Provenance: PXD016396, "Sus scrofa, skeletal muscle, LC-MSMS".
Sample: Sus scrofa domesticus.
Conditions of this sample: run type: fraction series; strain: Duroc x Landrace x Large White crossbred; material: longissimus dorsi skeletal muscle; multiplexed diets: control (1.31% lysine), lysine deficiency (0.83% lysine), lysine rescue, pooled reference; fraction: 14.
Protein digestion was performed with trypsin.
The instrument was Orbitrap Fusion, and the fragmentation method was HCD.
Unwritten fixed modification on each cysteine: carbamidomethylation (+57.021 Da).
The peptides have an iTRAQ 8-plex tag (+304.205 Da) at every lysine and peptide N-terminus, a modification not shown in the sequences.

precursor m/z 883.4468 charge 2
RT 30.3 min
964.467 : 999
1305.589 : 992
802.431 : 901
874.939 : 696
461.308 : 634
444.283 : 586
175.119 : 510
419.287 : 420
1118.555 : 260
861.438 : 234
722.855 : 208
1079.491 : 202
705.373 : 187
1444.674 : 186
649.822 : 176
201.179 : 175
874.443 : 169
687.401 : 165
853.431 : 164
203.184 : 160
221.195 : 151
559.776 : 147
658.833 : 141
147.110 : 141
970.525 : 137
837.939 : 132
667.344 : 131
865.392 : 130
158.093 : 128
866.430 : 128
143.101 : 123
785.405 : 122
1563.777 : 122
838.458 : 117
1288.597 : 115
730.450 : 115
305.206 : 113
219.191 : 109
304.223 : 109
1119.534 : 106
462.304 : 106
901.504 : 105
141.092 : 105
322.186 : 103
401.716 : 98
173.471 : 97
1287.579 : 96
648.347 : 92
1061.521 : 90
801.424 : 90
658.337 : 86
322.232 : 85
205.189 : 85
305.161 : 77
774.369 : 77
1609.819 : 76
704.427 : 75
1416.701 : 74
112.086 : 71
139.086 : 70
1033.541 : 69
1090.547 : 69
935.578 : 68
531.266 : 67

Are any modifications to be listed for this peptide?
Modifications to report: none.

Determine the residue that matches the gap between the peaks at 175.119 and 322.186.
For a gap of 147.067, the match is phenylalanine (F), with residue mass 147.068.

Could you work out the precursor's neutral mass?
The expression (m/z − 1.00728) × 2 evaluates to 1764.879 Da.

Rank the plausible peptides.
RPEDVCGPTQFR
Conf.: 99%

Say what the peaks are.
175.119: y1
322.186: y2
648.347: y5
705.373: y6
865.392: y7
964.467: y8
1079.491: y9
1305.589: y11
461.308: b1
687.401: b3
802.431: b4
901.504: b5
1061.521: b6
531.266: b6²⁺
1118.555: b7
559.776: b7²⁺
658.833: b9²⁺
722.855: b10²⁺
158.093: y1-NH3
305.161: y2-NH3
1287.579: y11-H2O
785.405: b4-NH3
649.822: b9-H2O²⁺
1033.541: a6
874.443: parent-H2O²⁺
874.939: parent-NH3²⁺
112.086: R-NH3 immonium

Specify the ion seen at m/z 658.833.
That peak, m/z 658.833, is b9²⁺: the first 9 residues (RPEDVCGPT), charge 2+.

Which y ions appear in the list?
y1, y2, y5, y6, y7, y8, y9 and y11.

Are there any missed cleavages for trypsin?
The peptide contains none.

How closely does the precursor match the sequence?
The expected m/z is 883.4515, making the error -5.3 ppm.